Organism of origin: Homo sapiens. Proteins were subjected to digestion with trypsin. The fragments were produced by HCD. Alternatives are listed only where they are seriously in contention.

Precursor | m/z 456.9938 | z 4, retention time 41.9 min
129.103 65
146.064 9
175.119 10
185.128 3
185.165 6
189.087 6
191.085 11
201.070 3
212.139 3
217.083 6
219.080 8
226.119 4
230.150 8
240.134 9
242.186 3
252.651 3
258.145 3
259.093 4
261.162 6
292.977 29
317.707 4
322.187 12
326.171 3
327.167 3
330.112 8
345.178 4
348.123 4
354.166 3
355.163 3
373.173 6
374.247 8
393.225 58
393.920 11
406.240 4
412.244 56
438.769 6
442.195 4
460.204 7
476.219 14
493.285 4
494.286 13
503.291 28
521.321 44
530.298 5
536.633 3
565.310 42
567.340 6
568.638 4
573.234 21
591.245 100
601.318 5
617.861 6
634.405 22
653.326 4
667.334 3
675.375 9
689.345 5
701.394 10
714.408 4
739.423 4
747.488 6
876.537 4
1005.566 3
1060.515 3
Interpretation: MSEKDTKEEILKAFR, very high
Elemental formula: C79H133N21O26S
Calculated monoisotopic mass: 1823.9451 Da
Share of listed intensity explained: 76%
Cleavages seen: 14 of 14
From protein: Centrin-1 (CETN1, Q12798)
Protein positions: 97-111
Organism: Homo sapiens
Precursor neutral mass: 1823.946 Da
Residues whose order the peaks leave open: none
Marked peaks: y1 at 175.119, internal SE-CO at 189.087, a2 at 191.085, b2-H2O at 201.070, y5+++ at 212.139, internal SE at 217.083, b2 at 219.080, internal TK at 230.150, internal EK-H2O at 240.134, internal LK at 242.186, y4-NH3++ at 252.651, internal EK at 258.145, internal EE at 259.093, y4++ at 261.162, y5++ at 317.707, y2 at 322.187, internal SEK-H2O at 327.167, b3-H2O at 330.112, internal SEK at 345.178, b3 at 348.123, internal EKD-H2O at 355.163, internal EKD at 373.173, y6++ at 374.247, y3 at 393.225, y10+++ at 412.244, y7++ at 438.769, internal SEKD at 460.204, b4 at 476.219, y12+++ at 493.285, y8-H2O++ at 494.286, y8++ at 503.291, y4 at 521.321, y14+++ at 565.310, y9++ at 567.340, b5-H2O at 573.234, b5 at 591.245, y10++ at 617.861, y5 at 634.405, y11++ at 675.375, y12++ at 739.423, y6 at 747.488, y7 at 876.537, y8 at 1005.566